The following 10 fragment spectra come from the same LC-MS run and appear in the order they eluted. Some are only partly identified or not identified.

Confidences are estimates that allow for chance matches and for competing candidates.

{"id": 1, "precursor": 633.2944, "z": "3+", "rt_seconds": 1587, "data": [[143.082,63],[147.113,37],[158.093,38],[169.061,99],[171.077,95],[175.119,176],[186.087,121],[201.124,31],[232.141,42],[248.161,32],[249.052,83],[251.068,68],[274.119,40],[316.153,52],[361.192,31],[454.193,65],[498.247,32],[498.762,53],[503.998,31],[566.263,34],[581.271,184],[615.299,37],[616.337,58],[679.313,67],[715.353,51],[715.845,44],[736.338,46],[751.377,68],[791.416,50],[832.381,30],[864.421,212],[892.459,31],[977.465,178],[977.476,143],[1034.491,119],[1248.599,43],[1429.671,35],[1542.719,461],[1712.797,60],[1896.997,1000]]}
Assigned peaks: [(175.119, "y1 +R"), (232.141, "y2 +G"), (581.271, "y5 +GYE"), (751.377, "y7 +GI"), (864.421, "y8 +P[+15.9949]"), (977.465, "y9 +P[+15.9949]"), (1034.491, "y10 +G"), (1429.671, "y14"), (1542.719, "y15 +P[+15.9949]"), (1712.797, "y17 +P[+15.9949]G"), (186.087, "b2 +GQ"), (736.338, "b8"), (169.061, "b2-NH3"), (158.093, "a2"), (143.082, "int P[+15.9949]G-CO"), (171.077, "int P[+15.9949]G"), (454.193, "int P[+15.9949]GP[+15.9949]P[+15.9949]G")]
Peptide candidates:
1) GQP[+15.9949]GP[+15.9949]P[+15.9949]GPQGP[+15.9949]P[+15.9949]GIGYEGR, toss-up, 60%
2) GQP[+15.9949]GP[+15.9949]PGP[+15.9949]QGP[+15.9949]P[+15.9949]GIGYEGR, long shot, 10%
3) GQP[+15.9949]GPP[+15.9949]GP[+15.9949]QGP[+15.9949]P[+15.9949]GIGYEGR, long shot, 5%
Precursor neutral mass: 1896.861 Da

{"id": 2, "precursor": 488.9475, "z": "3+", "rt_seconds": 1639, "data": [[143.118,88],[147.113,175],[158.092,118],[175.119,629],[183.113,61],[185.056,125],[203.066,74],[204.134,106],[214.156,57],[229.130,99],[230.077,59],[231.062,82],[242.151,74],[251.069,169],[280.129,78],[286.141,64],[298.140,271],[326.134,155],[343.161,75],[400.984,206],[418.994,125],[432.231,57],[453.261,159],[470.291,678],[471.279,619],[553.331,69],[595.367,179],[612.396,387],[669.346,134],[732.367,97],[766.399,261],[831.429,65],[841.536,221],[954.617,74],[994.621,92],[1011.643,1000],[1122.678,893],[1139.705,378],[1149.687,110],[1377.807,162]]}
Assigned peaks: [(175.119, "y1 +R"), (612.396, "y5"), (841.536, "y7 +TK"), (954.617, "y8 +I"), (1011.643, "y9 +G"), (1122.678, "y10 +Q[-17.0265]"), (230.077, "b2 +DN"), (343.161, "b3 +I"), (158.092, "y1-NH3"), (595.367, "y5-NH3"), (994.621, "y9-NH3"), (553.331, "y10-NH3++"), (326.134, "b3-NH3")]
Peptide candidates:
1) DNIQ[-17.0265]GITKPAIRR, toss-up, 45%
2) DN[-17.0265]IQGITKPAIRR, long shot, 20%
Precursor neutral mass: 1463.821 Da

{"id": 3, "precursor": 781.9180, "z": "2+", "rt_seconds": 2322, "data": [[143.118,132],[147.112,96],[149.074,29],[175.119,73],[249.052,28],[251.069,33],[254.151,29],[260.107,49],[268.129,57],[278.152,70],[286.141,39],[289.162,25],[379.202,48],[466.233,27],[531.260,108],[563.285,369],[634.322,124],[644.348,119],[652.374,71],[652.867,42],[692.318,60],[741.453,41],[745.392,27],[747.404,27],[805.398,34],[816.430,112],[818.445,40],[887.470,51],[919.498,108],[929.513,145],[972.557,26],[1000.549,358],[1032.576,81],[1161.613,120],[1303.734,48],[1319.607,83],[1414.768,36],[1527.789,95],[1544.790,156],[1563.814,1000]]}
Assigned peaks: [(147.112, "y1 +K"), (278.152, "y2 +M"), (379.202, "y3 +T"), (466.233, "y4 +S"), (563.285, "y5 +P"), (634.322, "y6 +A"), (747.404, "y7 +L"), (818.445, "y8 +A"), (919.498, "y9 +T"), (1032.576, "y10 +I"), (1161.613, "y11 +E"), (1303.734, "y12 +K[+14.0157]"), (652.374, "y12++"), (260.107, "b2 +MQ"), (531.260, "b4 +K[+14.0157]E"), (644.348, "b5 +I"), (745.392, "b6 +T"), (816.430, "b7 +A"), (929.513, "b8 +L"), (1000.549, "b9 +A"), (1414.768, "y13-NH3"), (972.557, "a9"), (268.129, "int PST-H2O"), (286.141, "int PST")]
Peptide candidates:
1) MQK[+14.0157]EITALAPSTMK, very likely, 90%
Explained intensity: 55%; Precursor neutral mass: 1561.821 Da

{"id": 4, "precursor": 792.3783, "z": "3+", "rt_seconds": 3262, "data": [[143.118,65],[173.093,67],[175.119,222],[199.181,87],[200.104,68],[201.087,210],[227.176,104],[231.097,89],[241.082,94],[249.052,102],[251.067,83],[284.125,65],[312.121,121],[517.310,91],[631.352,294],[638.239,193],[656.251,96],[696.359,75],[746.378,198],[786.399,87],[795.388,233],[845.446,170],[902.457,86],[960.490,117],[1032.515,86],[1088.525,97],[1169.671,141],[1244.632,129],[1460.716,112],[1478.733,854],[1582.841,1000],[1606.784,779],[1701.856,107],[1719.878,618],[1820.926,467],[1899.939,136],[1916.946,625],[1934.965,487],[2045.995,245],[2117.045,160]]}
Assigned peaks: [(175.119, "y1 +R"), (517.310, "y5"), (631.352, "y6 +N"), (746.378, "y7 +D"), (845.446, "y8 +V"), (1088.525, "y10 +QD"), (1244.632, "y11 +R"), (696.359, "y12++ +F"), (1478.733, "y13 +S"), (1606.784, "y14 +Q"), (1719.878, "y15 +L"), (1820.926, "y16 +T"), (1934.965, "y17 +N"), (1032.515, "y18++ +E"), (241.082, "b2 +EE[-18.0106]"), (312.121, "b3 +A"), (656.251, "b6 +ENT"), (1460.716, "y13-H2O"), (795.388, "y14-NH3++"), (1701.856, "y15-H2O"), (902.457, "y16-NH3++"), (1916.946, "y17-H2O"), (2045.995, "y18-H2O"), (2117.045, "y19-H2O"), (638.239, "b6-H2O"), (284.125, "a3"), (173.093, "int AE-CO"), (201.087, "int AE")]
Peptide candidates:
1) EE[-18.0106]AENTLQSFRQDVDNASLAR, long shot, 30%
2) E[-18.0106]EAENTLQSFRQDVDNASLAR, long shot, 30%
3) EEAENT[-18.0106]LQSFRQDVDNASLAR, long shot, 20%
Source protein: Vimentin (VIM, P08670); Protein positions: 197-217; Precursor neutral mass: 2374.113 Da

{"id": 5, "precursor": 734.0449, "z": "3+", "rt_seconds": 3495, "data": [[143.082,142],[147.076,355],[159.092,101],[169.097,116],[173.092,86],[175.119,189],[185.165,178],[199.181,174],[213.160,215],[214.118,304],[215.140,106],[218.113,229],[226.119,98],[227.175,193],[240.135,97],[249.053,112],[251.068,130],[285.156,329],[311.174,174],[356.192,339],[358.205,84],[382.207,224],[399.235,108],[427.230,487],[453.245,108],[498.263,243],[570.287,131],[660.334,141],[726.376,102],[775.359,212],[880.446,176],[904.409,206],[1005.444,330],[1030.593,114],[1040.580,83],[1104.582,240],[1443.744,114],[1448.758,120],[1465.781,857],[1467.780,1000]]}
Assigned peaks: [(175.119, "y1 +R"), (143.082, "b2 +AA"), (214.118, "b3 +A"), (285.156, "b4 +A"), (356.192, "b5 +A"), (427.230, "b6 +A"), (399.235, "a6"), (226.119, "int AGP")]
Peptide candidates:
1) AAAAAAGAGPEMVRGQVFDVGPR selected as M+2, toss-up, 55%
Precursor neutral mass: 2199.113 Da (M+2 peak)

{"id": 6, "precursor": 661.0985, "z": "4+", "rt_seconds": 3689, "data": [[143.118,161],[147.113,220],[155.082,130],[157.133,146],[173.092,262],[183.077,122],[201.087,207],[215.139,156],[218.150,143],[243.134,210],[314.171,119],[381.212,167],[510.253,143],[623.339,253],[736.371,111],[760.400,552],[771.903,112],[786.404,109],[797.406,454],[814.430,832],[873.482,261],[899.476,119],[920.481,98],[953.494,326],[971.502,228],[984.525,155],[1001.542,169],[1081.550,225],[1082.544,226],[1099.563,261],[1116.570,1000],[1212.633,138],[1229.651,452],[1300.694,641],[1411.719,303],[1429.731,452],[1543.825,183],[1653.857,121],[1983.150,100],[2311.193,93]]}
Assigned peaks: [(147.113, "y1 +K"), (218.150, "y2 +A"), (381.212, "y3 +Y"), (510.253, "y4 +E"), (623.339, "y5 +L"), (760.400, "y6 +H"), (873.482, "y7 +L"), (1001.542, "y8 +Q"), (1116.570, "y9 +D"), (1229.651, "y10 +I"), (1300.694, "y11 +A"), (1429.731, "y12 +E"), (771.903, "y13++ +L"), (814.430, "y20+++"), (201.087, "b2 +EA"), (314.171, "b3 +L"), (971.502, "b8"), (1099.563, "b9 +Q"), (1411.719, "y12-H2O"), (1653.857, "y14-NH3"), (2311.193, "y19-NH3"), (183.077, "b2-H2O"), (953.494, "b8-H2O"), (1081.550, "b9-H2O"), (1082.544, "b9-NH3"), (173.092, "a2"), (215.139, "int LE-CO"), (243.134, "int LE"), (143.118, "imm. K(ac)")]
Peptide candidates:
1) EALEKTEK[+42.0106]QLEAIDQLHLEYAK, very likely, 85%
Explained intensity: 83%; Source protein: Alpha-actinin-4 (ACTN4, O43707); Protein positions: 514-535; Precursor neutral mass: 2640.365 Da

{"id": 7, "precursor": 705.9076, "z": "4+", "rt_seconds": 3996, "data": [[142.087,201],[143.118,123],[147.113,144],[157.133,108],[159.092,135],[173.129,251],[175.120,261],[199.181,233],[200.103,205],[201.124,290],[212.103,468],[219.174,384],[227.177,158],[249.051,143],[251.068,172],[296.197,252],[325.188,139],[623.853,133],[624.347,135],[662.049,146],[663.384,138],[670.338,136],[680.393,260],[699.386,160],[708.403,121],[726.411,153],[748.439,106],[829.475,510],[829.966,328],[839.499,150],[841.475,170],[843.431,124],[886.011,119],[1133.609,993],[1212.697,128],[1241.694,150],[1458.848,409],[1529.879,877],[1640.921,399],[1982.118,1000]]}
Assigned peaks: [(147.113, "y1 +K"), (1133.609, "y9"), (623.853, "y10++ +L"), (680.393, "y11++ +L"), (1458.848, "y12 +V"), (1529.879, "y13 +A"), (829.475, "y14++ +Q"), (886.011, "y15++ +I"), (1982.118, "y17 +PN"), (201.124, "b2 +VT"), (726.411, "b8"), (839.499, "b9 +L"), (1640.921, "y14-NH3"), (296.197, "b3-H2O"), (708.403, "b8-H2O"), (173.129, "a2"), (199.181, "int LL-CO"), (200.103, "int AQ"), (212.103, "int PN"), (227.177, "int LL"), (325.188, "int LPN"), (143.118, "imm. K(ac)")]
Peptide candidates:
1) VTIAQGGVLPNIQAVLLPKK[+42.0106]TESHHK, long shot, 25%
2) VTIAQGGVLPNIQAVLLPK[+42.0106]KTESHHK, long shot, 15%
Precursor neutral mass: 2819.601 Da

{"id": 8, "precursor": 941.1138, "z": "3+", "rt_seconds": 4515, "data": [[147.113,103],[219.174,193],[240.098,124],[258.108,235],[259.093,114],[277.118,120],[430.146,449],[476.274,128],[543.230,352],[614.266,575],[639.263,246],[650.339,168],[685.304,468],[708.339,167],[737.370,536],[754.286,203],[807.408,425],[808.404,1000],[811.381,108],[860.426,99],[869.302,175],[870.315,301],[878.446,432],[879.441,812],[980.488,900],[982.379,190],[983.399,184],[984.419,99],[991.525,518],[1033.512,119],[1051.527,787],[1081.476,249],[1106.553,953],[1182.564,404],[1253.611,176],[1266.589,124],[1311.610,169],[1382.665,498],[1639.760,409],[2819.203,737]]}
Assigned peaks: [(147.113, "y1 +K"), (476.274, "y4 +SLE"), (650.339, "y6 +SS"), (737.370, "y7 +S"), (808.404, "y8 +A"), (879.441, "y9 +A"), (980.488, "y10 +T"), (1051.527, "y11 +A"), (1182.564, "y12 +M"), (1311.610, "y13 +E"), (708.339, "b5"), (807.408, "b6 +V"), (878.446, "b7 +A"), (991.525, "b8 +L"), (1106.553, "b9 +D"), (1253.611, "b10 +F"), (1382.665, "b11 +E"), (1639.760, "b13 +QE"), (1033.512, "y11-H2O"), (1266.589, "y23-H2O++"), (860.426, "b7-H2O"), (811.381, "b13-H2O++"), (240.098, "int EQ-H2O"), (258.108, "int EQ"), (277.118, "int FE")]
Peptide candidates:
1) EK[+14.0157]LC[+57.0215]YVALDFEQEMATAASSSSLEK, likely, 75%
2) E[+14.0157]KLC[+57.0215]YVALDFEQEMATAASSSSLEK, long shot, 10%
Precursor neutral mass: 2820.320 Da

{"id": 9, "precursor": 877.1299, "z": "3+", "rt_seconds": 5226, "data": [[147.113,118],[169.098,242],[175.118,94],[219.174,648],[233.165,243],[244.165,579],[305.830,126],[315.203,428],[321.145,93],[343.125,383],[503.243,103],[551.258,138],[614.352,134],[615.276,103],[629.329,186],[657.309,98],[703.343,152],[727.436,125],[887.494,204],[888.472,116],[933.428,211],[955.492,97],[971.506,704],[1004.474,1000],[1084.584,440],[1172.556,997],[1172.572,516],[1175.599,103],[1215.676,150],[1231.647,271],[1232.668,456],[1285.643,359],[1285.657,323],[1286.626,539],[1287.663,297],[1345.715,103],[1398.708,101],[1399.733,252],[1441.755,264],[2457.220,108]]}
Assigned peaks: [(147.113, "y1 +K"), (244.165, "y2 +P"), (315.203, "y3 +A"), (614.352, "y6 +DAI"), (727.436, "y7 +L"), (971.506, "y9 +DE"), (1084.584, "y10 +I"), (1231.647, "y11 +F"), (933.428, "b8"), (1004.474, "b9 +A"), (551.258, "b10++ +P"), (1172.556, "b11 +A"), (1285.643, "b12 +I"), (1398.708, "b13 +I"), (169.098, "int AP")]
Peptide candidates:
1) AFEEAEK[+14.0157]NAPAIIFIDELDAIAPK, toss-up, 60%
2) AFE[+14.0157]EAEKNAPAIIFIDELDAIAPK, long shot, 10%
3) AFEE[+14.0157]AEKNAPAIIFIDELDAIAPK, long shot, 10%
4) AFEEAE[+14.0157]KNAPAIIFIDELDAIAPK, long shot, 10%
Source protein: Transitional endoplasmic reticulum ATPase (VCP, P55072); Protein positions: 289-312; Precursor neutral mass: 2628.368 Da

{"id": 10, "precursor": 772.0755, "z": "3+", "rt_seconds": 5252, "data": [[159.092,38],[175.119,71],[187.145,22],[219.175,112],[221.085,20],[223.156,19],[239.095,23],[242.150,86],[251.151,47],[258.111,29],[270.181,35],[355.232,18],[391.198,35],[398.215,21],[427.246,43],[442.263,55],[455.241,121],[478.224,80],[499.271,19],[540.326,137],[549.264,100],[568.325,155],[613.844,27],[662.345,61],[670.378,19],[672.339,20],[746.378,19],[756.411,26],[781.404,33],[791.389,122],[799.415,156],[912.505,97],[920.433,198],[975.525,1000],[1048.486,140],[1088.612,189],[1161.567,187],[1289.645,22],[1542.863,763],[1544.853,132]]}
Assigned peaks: [(175.119, "y1 +R"), (391.198, "y3 +SE"), (478.224, "y4 +S"), (549.264, "y5 +A"), (662.345, "y6 +L"), (791.389, "y7 +E"), (920.433, "y8 +E"), (1048.486, "y9 +Q"), (1161.567, "y10 +L"), (1289.645, "y11 +Q"), (270.181, "b2 +LK[+27.9949]"), (670.378, "b6"), (799.415, "b7 +E"), (912.505, "b8 +I"), (781.404, "b7-H2O"), (568.325, "b10-H2O++"), (355.232, "int ILQ")]
Peptide candidates:
1) LK[+27.9949]SLEAEILQLQEELASSER, toss-up, 60%
2) [+27.9949]-LKSLEAEILQLQEELASSER, long shot, 30%
Source protein: Myosin-10 (MYH10, P35580); Protein positions: 1682-1701; Precursor neutral mass: 2313.205 Da

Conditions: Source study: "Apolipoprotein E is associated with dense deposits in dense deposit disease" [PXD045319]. Sampled organism(s): Homo sapiens. Sample conditions: material: laser-microdissected glomeruli (FFPE kidney biopsy); clinical group: C3 glomerulonephritis. The protease used was trypsin.